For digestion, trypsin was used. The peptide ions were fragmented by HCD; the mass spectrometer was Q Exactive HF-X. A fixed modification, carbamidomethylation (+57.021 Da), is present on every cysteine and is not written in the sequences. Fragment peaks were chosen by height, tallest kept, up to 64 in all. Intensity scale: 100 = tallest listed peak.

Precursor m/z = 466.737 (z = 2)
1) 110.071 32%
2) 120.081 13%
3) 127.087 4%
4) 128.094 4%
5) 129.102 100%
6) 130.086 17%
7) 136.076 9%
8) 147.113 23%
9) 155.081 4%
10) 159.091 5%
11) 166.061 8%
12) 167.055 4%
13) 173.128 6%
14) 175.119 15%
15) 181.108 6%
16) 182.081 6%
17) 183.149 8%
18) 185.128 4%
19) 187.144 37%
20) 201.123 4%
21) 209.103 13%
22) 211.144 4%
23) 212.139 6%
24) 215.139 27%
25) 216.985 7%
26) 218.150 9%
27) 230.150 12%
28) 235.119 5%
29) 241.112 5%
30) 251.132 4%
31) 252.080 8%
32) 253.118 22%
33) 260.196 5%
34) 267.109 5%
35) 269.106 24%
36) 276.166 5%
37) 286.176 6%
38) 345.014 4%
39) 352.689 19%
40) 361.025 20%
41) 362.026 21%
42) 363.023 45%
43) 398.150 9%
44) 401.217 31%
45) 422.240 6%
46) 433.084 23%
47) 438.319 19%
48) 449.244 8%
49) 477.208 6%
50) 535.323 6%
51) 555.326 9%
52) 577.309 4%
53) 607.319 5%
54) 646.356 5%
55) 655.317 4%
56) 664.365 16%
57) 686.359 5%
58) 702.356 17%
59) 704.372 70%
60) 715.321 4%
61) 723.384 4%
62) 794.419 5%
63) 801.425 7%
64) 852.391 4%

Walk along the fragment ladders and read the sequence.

The precursor's neutral mass is 931.459 Da, given m/z 466.737 and charge 2+.

y ladder as read from the C-terminus, with water plus a proton (19.018) as the base:
y1 147.113: +128.095 = K
y2 218.150: +71.037 = A
y4 422.240: +204.090 = a gap that could be F + G
y5 535.323: +113.083 = L/I
y6 664.365: +129.042 = E
y7 801.425: +137.060 = H
Subtracting the last y ion from MH+: 131.04 = M

The b-ion series, read from the N-terminus, with a start of 1.007 (one proton):
b2 269.106: +268.099 = a gap that could be H + M
b3 398.150: +129.044 = E
b? 715.321: +317.171 = an unassigned stretch
Subtract the last b ion from the whole peptide (MH+, less water): 199.14 = a gap that could be A + K

That gives MHEL[gap 204.090]AK; these steps do not settle the rest. Each L may be isoleucine.

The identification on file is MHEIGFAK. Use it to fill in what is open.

- GF: calculated 204.090, observed 204.090
Calculated mass 931.459 Da; observed 931.459 Da.

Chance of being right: 99%
Peaks accounted for: 110.07: immonium H | 120.08: immonium F | 129.10: y1-H2O | 130.09: y1-NH3 | 147.11: y1 | 201.12: y2-NH3 | 218.15: y2 | 241.11: a2 | 269.11: b2 | 398.15: b3 | 401.22: y7^2 | 422.24: y4 | 535.32: y5 | 646.36: y6-H2O | 664.37: y6 | 715.32: b6 | 801.43: y7